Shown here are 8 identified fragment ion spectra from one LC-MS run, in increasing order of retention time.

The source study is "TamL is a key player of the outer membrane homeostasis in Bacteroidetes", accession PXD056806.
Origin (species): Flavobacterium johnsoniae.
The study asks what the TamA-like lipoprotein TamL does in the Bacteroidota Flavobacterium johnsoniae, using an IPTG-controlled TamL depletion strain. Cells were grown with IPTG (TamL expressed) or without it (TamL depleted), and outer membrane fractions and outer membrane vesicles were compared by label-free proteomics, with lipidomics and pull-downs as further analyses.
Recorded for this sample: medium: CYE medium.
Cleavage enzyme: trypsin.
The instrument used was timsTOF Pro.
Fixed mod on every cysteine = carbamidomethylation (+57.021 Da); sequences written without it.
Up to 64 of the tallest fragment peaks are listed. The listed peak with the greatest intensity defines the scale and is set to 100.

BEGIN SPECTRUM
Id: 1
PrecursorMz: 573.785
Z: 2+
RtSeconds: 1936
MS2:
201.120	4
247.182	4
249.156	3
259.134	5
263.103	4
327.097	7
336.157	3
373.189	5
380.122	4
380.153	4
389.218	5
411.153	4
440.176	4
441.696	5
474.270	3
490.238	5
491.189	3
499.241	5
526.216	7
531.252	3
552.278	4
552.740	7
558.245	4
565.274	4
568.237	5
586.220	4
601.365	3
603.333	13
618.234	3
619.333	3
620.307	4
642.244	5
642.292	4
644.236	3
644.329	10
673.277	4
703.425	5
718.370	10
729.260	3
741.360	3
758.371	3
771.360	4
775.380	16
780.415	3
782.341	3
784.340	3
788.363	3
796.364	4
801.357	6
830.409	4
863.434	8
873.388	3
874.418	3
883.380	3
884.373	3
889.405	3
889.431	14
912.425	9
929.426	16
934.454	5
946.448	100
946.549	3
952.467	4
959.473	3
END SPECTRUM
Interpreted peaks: y(5) at 603.333 | y(6) +D at 718.370 | y(7) +G at 775.380 | y(8) +N at 889.431 | y(9) +G at 946.448 | b(2) +SL at 201.120 | y(7)-NH3 at 758.371 | y(9)-NH3 at 929.426 | b(6)-H2O at 526.216 | b(9)-H2O at 883.380 | b(9)-NH3 at 884.373 | parent-NH3(2+) at 565.274
Candidate: SLGNGDLEDVK - 0.99
Mods: none | Theoretical neutral mass: 1145.5564 Da | Backbone bonds with an ion: 5 of 10 | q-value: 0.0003 | Protein: Glycine--tRNA ligase (glyQS, A0A1M5RV21) | Order not shown by the fragments: S1-L2, L7-K11

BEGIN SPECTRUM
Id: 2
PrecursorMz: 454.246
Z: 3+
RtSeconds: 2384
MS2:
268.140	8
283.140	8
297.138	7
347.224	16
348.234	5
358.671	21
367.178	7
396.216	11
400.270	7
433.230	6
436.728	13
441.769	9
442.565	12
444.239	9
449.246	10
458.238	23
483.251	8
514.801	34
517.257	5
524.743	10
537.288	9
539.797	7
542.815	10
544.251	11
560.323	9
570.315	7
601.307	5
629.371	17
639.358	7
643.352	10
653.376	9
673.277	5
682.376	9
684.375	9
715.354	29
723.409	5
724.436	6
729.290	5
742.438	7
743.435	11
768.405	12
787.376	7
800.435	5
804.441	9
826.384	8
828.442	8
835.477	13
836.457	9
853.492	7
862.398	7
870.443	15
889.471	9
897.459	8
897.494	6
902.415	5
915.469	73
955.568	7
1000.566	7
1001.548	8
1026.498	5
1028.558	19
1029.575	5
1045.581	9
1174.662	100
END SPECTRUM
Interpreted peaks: y(3) +SIK at 347.224 | y(7) at 742.438 | y(10) +FER at 1174.662 | b(6)(2+) at 358.671 | b(7) +A at 787.376 | y(7)-H2O at 724.436 | y(11)-H2O(2+) at 643.352 | int PAN at 283.140
Candidate: GEFERPANLSIK - 0.90
Mods: none | Theoretical neutral mass: 1359.7147 Da | Backbone bonds with an ion: 5 of 11 | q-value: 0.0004 | Protein: Penicillin-binding protein 1A (mrcA, Q8KRN9) | Order not shown by the fragments: G1-E2, F3-R5, N8-L9, S10-K12

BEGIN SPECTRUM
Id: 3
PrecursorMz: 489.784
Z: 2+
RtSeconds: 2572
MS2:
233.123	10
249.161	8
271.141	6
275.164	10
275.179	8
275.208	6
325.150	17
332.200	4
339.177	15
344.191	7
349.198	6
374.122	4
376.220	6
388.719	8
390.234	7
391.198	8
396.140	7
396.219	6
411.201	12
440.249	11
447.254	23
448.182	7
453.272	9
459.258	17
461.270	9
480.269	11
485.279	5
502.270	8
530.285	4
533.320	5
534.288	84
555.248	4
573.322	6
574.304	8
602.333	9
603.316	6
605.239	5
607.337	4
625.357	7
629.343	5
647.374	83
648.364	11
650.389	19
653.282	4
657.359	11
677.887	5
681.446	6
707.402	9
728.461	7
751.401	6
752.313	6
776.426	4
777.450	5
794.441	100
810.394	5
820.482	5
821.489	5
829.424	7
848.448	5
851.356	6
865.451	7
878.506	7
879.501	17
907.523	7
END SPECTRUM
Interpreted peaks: y(3) +TQK at 376.220 | y(4) +A at 447.254 | y(5) +S at 534.288 | y(6) +I at 647.374 | y(7) +F at 794.441 | y(8) +L at 907.523 | b(3) +ALF at 332.200 | y(7)-H2O at 776.426 | y(7)-H2O(2+) at 388.719
Candidate: ALFISATQK - 0.99
Mods: none | Theoretical neutral mass: 977.5546 Da | Backbone bonds with an ion: 6 of 8 | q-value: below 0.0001 | Protein: GTPase HflX (hflX, A0A1J7BV49) | Order not shown by the fragments: T7-K9

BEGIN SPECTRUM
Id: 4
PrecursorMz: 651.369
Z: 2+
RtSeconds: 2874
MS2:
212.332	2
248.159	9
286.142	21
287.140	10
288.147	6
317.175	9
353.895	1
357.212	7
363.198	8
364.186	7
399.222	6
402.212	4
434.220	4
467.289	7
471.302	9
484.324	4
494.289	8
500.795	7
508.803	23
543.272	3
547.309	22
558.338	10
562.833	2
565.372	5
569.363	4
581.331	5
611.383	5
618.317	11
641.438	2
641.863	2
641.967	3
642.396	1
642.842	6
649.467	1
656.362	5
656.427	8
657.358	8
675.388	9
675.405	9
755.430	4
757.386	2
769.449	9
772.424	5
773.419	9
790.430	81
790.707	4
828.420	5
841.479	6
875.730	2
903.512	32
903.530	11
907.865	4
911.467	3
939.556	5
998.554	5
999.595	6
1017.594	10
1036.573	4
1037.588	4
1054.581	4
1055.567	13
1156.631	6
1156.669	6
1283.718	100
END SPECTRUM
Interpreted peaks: y(2) +TK at 248.159 | y(4) +AD at 434.220 | y(5) +I at 547.309 | y(6) +K at 675.405 | y(7) +D at 790.430 | y(8) +I at 903.512 | y(9)(2+) +L at 508.803 | y(10)(2+) +V at 558.338 | b(3) +EGV at 286.142 | b(4) +L at 399.222 | b(7) +IDK at 755.430 | b(9) +IA at 939.556 | b(10) +D at 1054.581 | y(7)-H2O at 772.424 | b(5)-H2O at 494.289 | b(10)-H2O at 1036.573 | int IDK at 357.212
Candidate: EGVLIDKIADTK - 0.99
Mods: none | Theoretical neutral mass: 1300.7238 Da | Backbone bonds with an ion: 9 of 11 | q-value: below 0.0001 | Protein: DUF3857 domain-containing protein (SAMN05444388_101365, A0A1M5GDM5) | Order not shown by the fragments: E1-G2, T11-K12

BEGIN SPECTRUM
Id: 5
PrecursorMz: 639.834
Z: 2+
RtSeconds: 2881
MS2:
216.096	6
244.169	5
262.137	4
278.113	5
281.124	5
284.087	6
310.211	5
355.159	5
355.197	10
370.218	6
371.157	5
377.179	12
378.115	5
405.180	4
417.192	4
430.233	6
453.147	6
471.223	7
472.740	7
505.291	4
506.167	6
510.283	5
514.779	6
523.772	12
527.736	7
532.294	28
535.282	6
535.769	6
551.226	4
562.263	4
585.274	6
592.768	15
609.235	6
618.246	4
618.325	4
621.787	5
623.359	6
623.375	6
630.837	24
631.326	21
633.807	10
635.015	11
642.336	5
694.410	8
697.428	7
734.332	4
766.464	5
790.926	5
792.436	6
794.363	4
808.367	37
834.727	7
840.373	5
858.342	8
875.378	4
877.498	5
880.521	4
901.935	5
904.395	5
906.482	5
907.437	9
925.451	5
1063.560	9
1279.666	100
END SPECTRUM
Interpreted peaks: y(4) at 510.283 | y(5) +L at 623.375 | y(6) +A at 694.410 | y(10) at 1063.560 | y(10)(2+) at 532.294 | b(2) +QS at 216.096 | b(6) at 585.274 | y(10)-NH3(2+) at 523.772 | parent-H2O(2+) at 630.837 | parent-NH3(2+) at 631.326
Candidate: QSPSNAALSYIK - 0.90
Mods: none | Theoretical neutral mass: 1277.6616 Da | Backbone bonds with an ion: 4 of 11 | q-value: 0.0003 | Protein: Uncharacterized protein (SAMN05444388_11058, A0A1M5SMG5) | Order not shown by the fragments: Q1-S2, P3-A6, S9-K12

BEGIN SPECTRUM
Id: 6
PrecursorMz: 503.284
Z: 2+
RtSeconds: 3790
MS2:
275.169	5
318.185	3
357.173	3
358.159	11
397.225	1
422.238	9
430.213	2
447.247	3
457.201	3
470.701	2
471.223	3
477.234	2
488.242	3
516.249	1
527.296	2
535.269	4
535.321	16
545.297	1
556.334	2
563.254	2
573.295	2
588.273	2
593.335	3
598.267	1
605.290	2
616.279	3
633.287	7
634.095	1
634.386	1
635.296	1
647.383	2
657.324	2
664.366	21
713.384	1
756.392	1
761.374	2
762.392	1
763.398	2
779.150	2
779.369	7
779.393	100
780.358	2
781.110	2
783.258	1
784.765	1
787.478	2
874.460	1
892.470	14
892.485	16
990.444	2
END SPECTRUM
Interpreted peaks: y(3) +GAK at 275.169 | y(4) +F at 422.238 | y(5) +I at 535.321 | y(6) +E at 664.366 | y(7) +D at 779.393 | y(8) +I at 892.470 | y(7)-H2O at 761.374 | y(8)-H2O at 874.460 | b(6)-H2O at 713.384 | int IDE at 358.159
Candidate: LIDEIFGAK - 0.99
Mods: none | Theoretical neutral mass: 1004.5542 Da | Backbone bonds with an ion: 6 of 8 | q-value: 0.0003 | Protein: Lysine--tRNA ligase (lysS, A0A1M6S5N8) | Order not shown by the fragments: G7-K9

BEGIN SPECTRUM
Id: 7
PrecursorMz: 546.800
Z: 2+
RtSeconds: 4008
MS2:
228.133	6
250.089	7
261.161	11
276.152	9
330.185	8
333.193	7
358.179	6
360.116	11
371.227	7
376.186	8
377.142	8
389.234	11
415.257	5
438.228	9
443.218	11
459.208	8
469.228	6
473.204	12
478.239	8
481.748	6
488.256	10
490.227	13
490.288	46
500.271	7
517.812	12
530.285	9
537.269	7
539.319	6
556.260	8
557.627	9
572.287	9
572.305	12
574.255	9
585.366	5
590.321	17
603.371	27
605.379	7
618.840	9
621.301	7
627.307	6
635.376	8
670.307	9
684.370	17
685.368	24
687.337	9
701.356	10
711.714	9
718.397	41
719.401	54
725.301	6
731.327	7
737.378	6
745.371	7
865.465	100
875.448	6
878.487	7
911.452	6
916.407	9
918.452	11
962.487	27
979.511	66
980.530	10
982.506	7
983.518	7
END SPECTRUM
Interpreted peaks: y(2) +EK at 276.152 | y(3) +I at 389.234 | y(4) +T at 490.288 | y(5) +L at 603.371 | y(6) +D at 718.397 | y(7) +F at 865.465 | y(8) +N at 979.511 | b(2) +LN at 228.133 | b(4) +FD at 490.227 | y(3)-H2O at 371.227 | y(5)-H2O at 585.366 | y(8)-NH3 at 962.487 | y(8)-NH3(2+) at 481.748 | b(3)-NH3 at 358.179 | b(4)-NH3 at 473.204 | b(6)-NH3 at 687.337 | int FDL at 376.186 | int NFD at 377.142
Candidate: LNFDLTIEK - 0.99
Mods: none | Theoretical neutral mass: 1091.5863 Da | Backbone bonds with an ion: 7 of 8 | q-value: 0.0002 | Protein: DNA-directed RNA polymerase subunit alpha (rpoA, A0A1J7BX58) | Order not shown by the fragments: E8-K9

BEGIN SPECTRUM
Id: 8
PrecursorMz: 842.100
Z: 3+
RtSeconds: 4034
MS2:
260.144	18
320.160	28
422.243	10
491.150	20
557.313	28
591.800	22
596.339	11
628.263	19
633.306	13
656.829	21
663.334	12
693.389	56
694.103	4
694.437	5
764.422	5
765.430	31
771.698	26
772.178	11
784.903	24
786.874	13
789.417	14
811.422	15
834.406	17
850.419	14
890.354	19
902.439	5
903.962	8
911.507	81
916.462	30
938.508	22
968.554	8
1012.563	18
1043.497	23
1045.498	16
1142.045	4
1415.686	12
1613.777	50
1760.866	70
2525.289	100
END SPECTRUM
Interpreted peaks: y(6) at 596.339 | y(7) +P at 693.389 | y(8) +A at 764.422 | y(9) +F at 911.507 | y(20)(2+) at 1142.045 | b(5) at 663.334 | b(7) +FK at 938.508 | b(10)(2+) +NEM at 656.829 | b(13) +TTV at 1613.777 | b(14) +F at 1760.866 | b(15)(2+) +A at 916.462 | y(15)-H2O(2+) at 784.903
Candidate: IKYEEFKNEMTTVFAPPAPSPK - 0.90
Mods: none | Theoretical neutral mass: 2523.2719 Da | Backbone bonds with an ion: 8 of 21 | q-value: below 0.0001 | Protein: Lipoprotein (SAMN05444388_102581, A0A1M5JKR2) | Order not shown by the fragments: I1-K2, Y3-E5, F6-K7, N8-M10, T11-V13, P17-K22